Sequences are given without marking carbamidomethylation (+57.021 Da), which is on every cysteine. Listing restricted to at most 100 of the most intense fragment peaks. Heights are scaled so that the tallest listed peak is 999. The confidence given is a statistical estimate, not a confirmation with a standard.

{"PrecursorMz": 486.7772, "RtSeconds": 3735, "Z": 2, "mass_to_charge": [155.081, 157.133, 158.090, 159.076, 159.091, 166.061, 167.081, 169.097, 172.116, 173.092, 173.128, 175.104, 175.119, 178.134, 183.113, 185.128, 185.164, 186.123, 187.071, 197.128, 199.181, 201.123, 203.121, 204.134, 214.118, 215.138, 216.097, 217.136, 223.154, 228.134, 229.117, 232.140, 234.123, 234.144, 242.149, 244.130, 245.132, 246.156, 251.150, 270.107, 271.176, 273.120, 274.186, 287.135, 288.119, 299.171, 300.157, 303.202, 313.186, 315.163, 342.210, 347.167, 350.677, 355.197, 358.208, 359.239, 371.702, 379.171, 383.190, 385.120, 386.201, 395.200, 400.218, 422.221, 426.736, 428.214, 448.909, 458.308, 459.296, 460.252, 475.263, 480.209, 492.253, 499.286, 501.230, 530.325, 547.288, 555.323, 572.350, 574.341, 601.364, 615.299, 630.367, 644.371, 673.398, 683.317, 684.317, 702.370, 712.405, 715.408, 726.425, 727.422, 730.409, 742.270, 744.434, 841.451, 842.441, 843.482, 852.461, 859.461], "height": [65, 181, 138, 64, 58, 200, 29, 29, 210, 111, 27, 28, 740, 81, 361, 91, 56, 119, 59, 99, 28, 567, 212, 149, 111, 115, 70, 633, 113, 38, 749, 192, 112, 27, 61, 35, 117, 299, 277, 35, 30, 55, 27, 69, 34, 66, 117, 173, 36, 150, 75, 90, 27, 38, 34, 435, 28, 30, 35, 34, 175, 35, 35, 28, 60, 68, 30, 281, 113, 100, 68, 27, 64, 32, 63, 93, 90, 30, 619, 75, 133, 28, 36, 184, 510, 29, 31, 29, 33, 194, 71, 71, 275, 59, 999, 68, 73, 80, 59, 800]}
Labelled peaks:
ion	m/z
y1 +R	175.12
y2 +A	246.16
y3 +I	359.24
y4 +V	458.31
y5 +N	572.35
y6 +T	673.40
y7 +A	744.43
y8 +D	859.46
b2 +LD	229.12
b3 +A	300.16
y1-NH3	158.09
y3-NH3	342.21
y5-NH3	555.32
y7-H2O	726.43
y8-H2O	841.45
y8-NH3	842.44
b4-H2O	383.19
a2	201.12
int AT-H2O	155.08
int IA-CO	157.13
int DA-CO	159.08
int AT	173.09
int IA	185.13
int NV-CO	186.12
int DA	187.07
int NV	214.12
int TN	216.10
int DAT-H2O	270.11
int ATN	287.14
int DAT	288.12
int TNV	315.16
int ATNV	386.20
Top hit: LDATNVIAR 99%
Modified residues: none | Intensity explained: 56% | Source protein: Dihydrofolate synthase/folylpolyglutamate synthase (folC, Q5LLV3) | Position in protein: 147-155 | Species: Ruegeria pomeroyi | Neutral mass: 971.540 Da

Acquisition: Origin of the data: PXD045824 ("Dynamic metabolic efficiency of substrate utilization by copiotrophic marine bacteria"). Organisms in this study: Alteromonas macleodii and Ruegeria pomeroyi DSS-3. Recorded for this sample: strain: DSS-3; material: cells; medium: acetate. The proteins were cleaved with trypsin. Source instrument: Orbitrap Fusion.